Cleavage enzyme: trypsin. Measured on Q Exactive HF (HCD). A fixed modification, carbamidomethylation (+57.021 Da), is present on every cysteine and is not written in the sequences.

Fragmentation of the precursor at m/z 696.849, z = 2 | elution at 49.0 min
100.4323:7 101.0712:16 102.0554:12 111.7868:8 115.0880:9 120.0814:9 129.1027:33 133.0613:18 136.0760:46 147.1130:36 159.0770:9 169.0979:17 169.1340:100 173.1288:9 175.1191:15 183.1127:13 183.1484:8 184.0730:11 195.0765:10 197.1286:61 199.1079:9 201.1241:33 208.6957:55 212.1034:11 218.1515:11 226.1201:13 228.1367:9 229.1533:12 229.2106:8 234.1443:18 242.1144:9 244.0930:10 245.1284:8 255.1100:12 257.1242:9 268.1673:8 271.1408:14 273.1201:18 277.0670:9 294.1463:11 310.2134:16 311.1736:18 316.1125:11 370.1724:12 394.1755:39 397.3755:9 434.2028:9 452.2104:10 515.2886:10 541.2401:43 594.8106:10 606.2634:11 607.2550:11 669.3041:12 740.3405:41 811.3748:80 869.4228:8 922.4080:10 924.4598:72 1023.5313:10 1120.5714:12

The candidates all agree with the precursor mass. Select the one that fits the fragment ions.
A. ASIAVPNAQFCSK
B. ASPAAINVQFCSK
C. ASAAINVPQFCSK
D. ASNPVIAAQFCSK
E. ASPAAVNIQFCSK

Which one? D, ASNPVIAAQFCSK. Per candidate, the matched b and y ions number 7 for A, 6 for B, 6 for C, 13 for D and 6 for E.

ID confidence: confident
Assigned peaks: 811.3748 y7 | 924.4598 y8 | 541.2401 y4 | 740.3405 y6 | 394.1755 y3 | 147.1130 y1 | 129.1027 y1-H2O | 311.1736 internal-NPV | 273.1201 b3 | 234.1443 y2 | 101.0712 immonium Q | 310.2134 internal-PVI | 271.1408 internal-AAQ | 1120.5714 y10 | 669.3041 y5 | 370.1724 b4 | 255.1100 b3-H2O | 452.2104 b5-NH3 | 1023.5313 y9 | 159.0770 b2 | 120.0814 immonium F | 245.1284 a3